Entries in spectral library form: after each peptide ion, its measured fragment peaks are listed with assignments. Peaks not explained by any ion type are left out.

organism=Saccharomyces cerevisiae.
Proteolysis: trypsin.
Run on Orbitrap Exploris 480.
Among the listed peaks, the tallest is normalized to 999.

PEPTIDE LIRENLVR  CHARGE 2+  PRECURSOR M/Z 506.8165
	112.087 <88> <imm R-NH3>
	158.092 <118> <y1-NH3>
	175.119 <999> <y1>
	199.180 <457> <a2>
	257.160 <95> <y2-NH3>
	383.276 <73> <b3>
	385.218 <76> <y6-NH3^2>
	393.732 <139> <y6^2>
	450.275 <94> <y7^2>
	498.304 <273> <prec-NH3^2>
	501.316 <98> <y4>
	626.361 <361> <b5>
	630.359 <293> <y5>
	711.452 <298> <a6>
	739.446 <515> <b6>
	769.430 <713> <y6-NH3>
	810.518 <408> <a7>
	838.518 <522> <b7>
	882.512 <357> <y7-NH3>
Confidence: almost certain, 99%

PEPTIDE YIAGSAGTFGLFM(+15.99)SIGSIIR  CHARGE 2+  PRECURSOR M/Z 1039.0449
	136.076 <582> <imm Y>
	175.118 <228> <y1>
	249.160 <999> <a2>
	277.155 <531> <b2>
	545.343 <553> <y5>
	745.459 <451> <y7>
	892.489 <369> <y8>
	975.559 <372> <y9-CH4SO>
	1209.646 <907> <y11>
	1292.727 <284> <y12-CH4SO>
	1356.721 <657> <y12>
	1457.774 <208> <y13>
	1514.820 <651> <y14>
	1521.848 <421> <y15-CH4SO>
	1585.844 <361> <y15>
	1729.870 <260> <y17>
	1736.926 <404> <y18-CH4SO>
	1800.932 <316> <y18>
Confidence: almost certain, 99%

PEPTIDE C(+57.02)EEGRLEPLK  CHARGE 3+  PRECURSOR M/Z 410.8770
	102.055 <155> <imm E>
	129.102 <999> <y1-H2O>
	130.086 <469> <y1-NH3>
	133.043 <197> <a1>
	147.113 <986> <y1>
	262.086 <119> <a2>
	357.250 <127> <y3>
	406.754 <130> <y7^2>
	437.691 <101> <b7^2>
	471.274 <231> <y8^2>
	526.788 <157> <y9-H2O^2>
	535.799 <118> <y9^2>
	874.377 <112> <b7>
Confidence: almost certain, 99%

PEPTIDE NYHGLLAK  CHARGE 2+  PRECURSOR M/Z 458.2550
	110.071 <956> <imm H>
	129.102 <980> <y1-H2O>
	130.086 <676> <y1-NH3>
	136.076 <729> <imm Y>
	147.113 <999> <y1>
	171.112 <305> <GL internal>
	195.087 <159> <HG internal>
	200.139 <134> <y2-H2O>
	218.151 <386> <y2>
	250.118 <936> <a2>
	284.198 <338> <GLL internal>
	308.173 <249> <HGL internal>
	319.702 <651> <y6^2>
	397.161 <152> <b3-H2O>
	401.235 <251> <y7^2>
	415.172 <213> <b3>
	421.256 <300> <HGLL internal>
	449.743 <151> <prec-NH3^2>
	472.192 <357> <b4>
	501.338 <785> <y5>
	568.250 <168> <b5-NH3>
	585.281 <371> <b5>
	638.398 <885> <y6>
	698.356 <287> <b6>
Confidence: almost certain, 99%